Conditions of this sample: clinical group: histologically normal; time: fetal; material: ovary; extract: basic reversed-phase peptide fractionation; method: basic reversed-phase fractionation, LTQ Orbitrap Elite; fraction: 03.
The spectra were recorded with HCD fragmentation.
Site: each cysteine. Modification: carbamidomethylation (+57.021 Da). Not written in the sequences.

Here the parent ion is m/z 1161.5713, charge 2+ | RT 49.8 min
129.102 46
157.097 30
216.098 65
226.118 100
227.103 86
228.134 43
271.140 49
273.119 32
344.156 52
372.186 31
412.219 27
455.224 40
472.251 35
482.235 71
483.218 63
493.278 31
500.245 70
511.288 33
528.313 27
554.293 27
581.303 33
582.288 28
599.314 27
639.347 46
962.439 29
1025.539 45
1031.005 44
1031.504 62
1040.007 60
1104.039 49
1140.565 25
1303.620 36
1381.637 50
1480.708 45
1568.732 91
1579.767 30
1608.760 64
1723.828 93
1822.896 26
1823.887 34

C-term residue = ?
Proline, P.

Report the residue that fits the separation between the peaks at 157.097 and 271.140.
Here the gap is 114.043, a match for asparagine (N) with its residue mass of 114.043.

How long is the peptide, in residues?
22 residues.

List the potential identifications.
#1 GVNTGAVGSYIYDRDPEGKVQP | secure, 99%

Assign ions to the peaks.
a_2	129.102
b_2	157.097
internal NT	216.098
y_2-H2O	226.118
y_2-NH3	227.103
internal VQ	228.134
b_3	271.140
internal NTG	273.119
internal NTGA	344.156
b_4	372.186
internal PEGK	412.219
a_6	472.251
b_6-H2O	482.235
b_6-NH3	483.218
b_6	500.245
y_5-NH3	511.288
y_5	528.313
b_7-H2O	581.303
b_7-NH3	582.288
b_7	599.314
y_6-H2O	639.347
y_9	1025.539
b_20-H2O++	1031.005
b_20-NH3++	1031.504
b_20++	1040.007
b_21++	1104.039
y_10	1140.565
y_11	1303.620
b_15	1568.732
y_13	1579.767
y_15	1723.828
y_16	1822.896
y_16 iso1	1823.887

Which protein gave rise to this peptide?
Cysteine-rich protein 2 (CRIP2, P52943), residues 187 to 208.

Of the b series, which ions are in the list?
b2, b3, b4, b6, b7, b15, b20 and b21.

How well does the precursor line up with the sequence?
Against the calculated m/z of 1161.5717, the error is -0.3 ppm.